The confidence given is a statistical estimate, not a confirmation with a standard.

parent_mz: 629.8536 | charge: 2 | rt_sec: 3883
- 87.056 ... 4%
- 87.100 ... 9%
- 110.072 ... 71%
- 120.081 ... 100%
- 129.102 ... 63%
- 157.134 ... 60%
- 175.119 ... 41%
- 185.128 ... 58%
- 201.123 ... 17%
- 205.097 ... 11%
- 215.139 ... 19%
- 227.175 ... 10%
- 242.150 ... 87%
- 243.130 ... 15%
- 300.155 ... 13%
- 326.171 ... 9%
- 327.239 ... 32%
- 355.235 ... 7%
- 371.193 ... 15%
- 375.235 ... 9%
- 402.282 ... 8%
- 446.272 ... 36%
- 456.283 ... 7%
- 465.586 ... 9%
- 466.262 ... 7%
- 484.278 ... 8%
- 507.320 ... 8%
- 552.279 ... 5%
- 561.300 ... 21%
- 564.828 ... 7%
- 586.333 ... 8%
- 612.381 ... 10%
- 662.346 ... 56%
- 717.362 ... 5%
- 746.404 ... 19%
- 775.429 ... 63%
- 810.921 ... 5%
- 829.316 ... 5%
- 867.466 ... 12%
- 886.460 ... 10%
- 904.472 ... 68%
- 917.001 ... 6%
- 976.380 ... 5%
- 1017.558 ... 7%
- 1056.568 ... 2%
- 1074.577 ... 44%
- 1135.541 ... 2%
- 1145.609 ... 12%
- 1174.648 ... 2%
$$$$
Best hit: LAGLELTDASLR, 99%
Formula: C54H95N15O19 | Calculated mass: 1257.6929 Da | Mass error: -0.2 ppm | Intensity explained: 63% | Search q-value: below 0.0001 | Taxon: Mus musculus | Order taken from the database: S10-L11
Peak annotations: 157.134 a2, 175.119 y1, 185.128 b2, 201.123 int SL, 215.139 int LT, 242.150 b3, 300.155 int GLE, 327.239 a4, 355.235 b4, 371.193 int AGLE, 375.235 y3, 446.272 y4, 456.283 a5, 466.262 b5-H2O, 484.278 b5, 561.300 y5, 662.346 y6, 775.429 y7, 886.460 y8-H2O, 904.472 y8, 1017.558 y9, 1056.568 y10-H2O, 1074.577 y10, 1145.609 y11

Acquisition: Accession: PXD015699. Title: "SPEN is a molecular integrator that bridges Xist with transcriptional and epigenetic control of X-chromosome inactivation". Material from Mus musculus was analysed. Conditions of this sample: material: nuclear extract; extract: GFP-trap immunoprecipitate. Protein digestion was performed with trypsin. The peptide ions were fragmented by HCD; the mass spectrometer was Q Exactive HF-X.